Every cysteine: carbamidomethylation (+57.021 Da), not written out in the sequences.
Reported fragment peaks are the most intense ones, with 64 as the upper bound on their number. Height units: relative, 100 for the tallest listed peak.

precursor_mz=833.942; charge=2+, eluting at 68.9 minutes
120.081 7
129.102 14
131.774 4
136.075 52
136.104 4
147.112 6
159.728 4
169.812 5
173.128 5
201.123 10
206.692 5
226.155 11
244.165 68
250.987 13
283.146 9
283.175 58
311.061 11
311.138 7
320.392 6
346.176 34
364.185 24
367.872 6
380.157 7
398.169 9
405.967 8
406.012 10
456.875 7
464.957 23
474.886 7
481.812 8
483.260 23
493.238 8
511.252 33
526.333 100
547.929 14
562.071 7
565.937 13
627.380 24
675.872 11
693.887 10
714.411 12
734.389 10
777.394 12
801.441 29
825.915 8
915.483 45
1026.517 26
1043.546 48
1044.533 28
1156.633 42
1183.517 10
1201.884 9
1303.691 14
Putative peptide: LSYFLQNSSTPGKPK (confidence 99%)
Mods: none; Formula: C76H119N19O23; Monoisotopic mass: 1665.8726 Da; Bonds covered: 12 of 14; Organism: Homo sapiens; Precursor neutral mass: 1665.869 Da; Order not shown by the fragments: P11-K13
Assignments:
imm. F	120.081
y1-H2O	129.102
imm. Y	136.075
y1	147.112
a2	173.128
b2	201.123
y2-H2O	226.155
y2	244.165
PGK internal	283.175
YF internal	311.138
b3-H2O	346.176
b3	364.185
SYF-H2O internal	380.157
SYF internal	398.169
a4	483.260
b4-H2O	493.238
b4	511.252
y5	526.333
y6	627.380
y7	714.411
b6-H2O	734.389
y14^2	777.394
y8	801.441
y9	915.483
y10-NH3	1026.517
y10	1043.546
y11	1156.633
y12	1303.691

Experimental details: Taxonomy: Homo sapiens. Proteins were cut into peptides with trypsin. The technique used to fragment the peptides was HCD.